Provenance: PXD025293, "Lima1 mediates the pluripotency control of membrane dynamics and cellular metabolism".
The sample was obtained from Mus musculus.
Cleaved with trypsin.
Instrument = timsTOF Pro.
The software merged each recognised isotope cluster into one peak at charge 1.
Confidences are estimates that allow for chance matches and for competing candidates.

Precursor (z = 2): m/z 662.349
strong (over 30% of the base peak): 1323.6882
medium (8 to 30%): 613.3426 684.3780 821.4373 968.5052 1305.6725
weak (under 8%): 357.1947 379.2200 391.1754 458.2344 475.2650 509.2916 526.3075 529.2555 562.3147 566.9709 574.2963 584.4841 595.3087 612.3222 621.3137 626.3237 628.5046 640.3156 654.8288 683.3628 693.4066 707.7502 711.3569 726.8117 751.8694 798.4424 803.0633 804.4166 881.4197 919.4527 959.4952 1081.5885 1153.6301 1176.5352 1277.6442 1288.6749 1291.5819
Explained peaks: 1323.6882: parent, 821.4373: y7, 968.5052: y8, 684.3780: y6, 613.3426: y5, 711.3569: b7, 1081.5885: y9, 640.3156: b6, 804.4166: y7-NH3, 881.4197: b9-H2O, 612.3222: a6, 526.3075: y4, 683.3628: a7
What it could be: {"GNALFHASTLHR": "99%"}
Mods: none
Elemental formula: C58H90N20O16
Calculated mass: 1322.6844 Da
Matched intensity: 79%
Cleavages seen: 6 of 11
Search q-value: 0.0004
Source protein: Eukaryotic translation initiation factor 3 subunit A (Eif3a, P23116)
Species: Mus musculus
Neutral mass: 1322.683 Da
Order taken from the database: G1-A3, T9-R12